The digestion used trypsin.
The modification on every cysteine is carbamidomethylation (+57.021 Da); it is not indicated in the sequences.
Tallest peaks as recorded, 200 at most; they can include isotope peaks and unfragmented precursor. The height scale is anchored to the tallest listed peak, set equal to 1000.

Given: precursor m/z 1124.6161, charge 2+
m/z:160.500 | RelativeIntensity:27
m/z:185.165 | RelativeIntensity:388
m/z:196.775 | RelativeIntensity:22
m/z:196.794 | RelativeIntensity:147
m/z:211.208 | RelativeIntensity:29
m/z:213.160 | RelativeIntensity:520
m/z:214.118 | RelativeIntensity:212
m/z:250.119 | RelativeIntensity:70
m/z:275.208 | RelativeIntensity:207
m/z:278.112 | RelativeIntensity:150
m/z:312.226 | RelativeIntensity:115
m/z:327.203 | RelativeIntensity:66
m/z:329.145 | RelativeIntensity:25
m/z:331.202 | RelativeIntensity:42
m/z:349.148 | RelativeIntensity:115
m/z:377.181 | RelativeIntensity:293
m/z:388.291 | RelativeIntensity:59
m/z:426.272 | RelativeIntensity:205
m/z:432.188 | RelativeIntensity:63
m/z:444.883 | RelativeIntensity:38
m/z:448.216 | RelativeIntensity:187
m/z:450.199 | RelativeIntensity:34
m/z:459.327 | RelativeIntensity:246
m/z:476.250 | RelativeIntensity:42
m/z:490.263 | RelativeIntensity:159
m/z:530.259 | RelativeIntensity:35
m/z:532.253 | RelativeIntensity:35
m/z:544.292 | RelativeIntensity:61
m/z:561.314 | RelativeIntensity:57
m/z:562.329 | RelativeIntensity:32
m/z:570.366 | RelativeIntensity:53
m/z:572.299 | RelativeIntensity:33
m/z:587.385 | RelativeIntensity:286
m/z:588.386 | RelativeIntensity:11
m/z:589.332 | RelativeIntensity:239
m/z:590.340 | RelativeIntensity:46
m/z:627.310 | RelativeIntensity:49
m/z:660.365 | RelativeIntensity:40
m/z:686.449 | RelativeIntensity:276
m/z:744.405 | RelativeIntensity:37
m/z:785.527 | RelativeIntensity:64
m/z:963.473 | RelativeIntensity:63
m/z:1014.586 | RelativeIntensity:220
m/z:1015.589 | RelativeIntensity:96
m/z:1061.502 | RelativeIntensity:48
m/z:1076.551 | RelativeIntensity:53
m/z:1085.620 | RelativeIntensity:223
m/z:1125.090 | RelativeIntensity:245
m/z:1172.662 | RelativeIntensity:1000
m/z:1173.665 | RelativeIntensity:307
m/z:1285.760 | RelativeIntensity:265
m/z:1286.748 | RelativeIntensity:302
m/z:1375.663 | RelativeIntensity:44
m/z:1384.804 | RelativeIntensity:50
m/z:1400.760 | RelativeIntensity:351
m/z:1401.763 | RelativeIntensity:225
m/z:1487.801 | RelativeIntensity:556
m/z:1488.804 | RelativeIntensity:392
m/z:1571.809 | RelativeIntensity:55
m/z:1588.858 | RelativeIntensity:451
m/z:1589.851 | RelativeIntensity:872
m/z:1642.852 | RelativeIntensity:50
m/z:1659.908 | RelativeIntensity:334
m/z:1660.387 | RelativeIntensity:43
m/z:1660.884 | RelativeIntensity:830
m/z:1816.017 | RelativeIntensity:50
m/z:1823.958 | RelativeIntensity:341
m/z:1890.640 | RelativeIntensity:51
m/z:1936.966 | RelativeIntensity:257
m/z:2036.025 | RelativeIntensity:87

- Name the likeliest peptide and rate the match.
  VIVNYATSDISANDVVQAIKK
Confidence in the match: 0.99

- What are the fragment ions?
  185.165 a2; 213.160 b2; 214.118 internal-VN; 250.119 internal-NY-28; 275.208 y2; 278.112 internal-NY; 312.226 b3; 327.203 internal-IVN; 329.145 internal-NDV; 349.148 internal-NYA; 377.181 internal-VNY; 388.291 y3; 426.272 b4; 448.216 internal-VNYA; 450.199 internal-NYAT; 459.327 y4; 490.263 internal-IVNY; 570.366 y5-17; 572.299 b5-17; 587.385 y5; 588.386 y5+i; 589.332 b5; 590.340 b5+i; 660.365 b6; 686.449 y6; 744.405 y14^2; 785.527 y7; 963.473 b9; 1014.586 y9; 1015.589 y9+i; 1076.551 b10; 1085.620 y10; 1172.662 y11; 1173.665 y11+i; 1285.760 y12; 1400.760 y13; 1401.763 y13+i; 1487.801 y14; 1488.804 y14+i; 1571.809 y15-17; 1588.858 y15; 1642.852 y16-17; 1659.908 y16; 1936.966 y18; 2036.025 y19

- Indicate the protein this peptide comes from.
  Putative trihydroxynaphthalene reductase (tih, A7DWM6), residues 56 to 76.

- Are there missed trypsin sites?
  1, on the C-terminal side of K20.

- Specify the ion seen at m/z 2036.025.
  That's y19 at m/z 2036.025, in other words the last 19 residues (VNYATSDISANDVVQAIKK), charge 1+.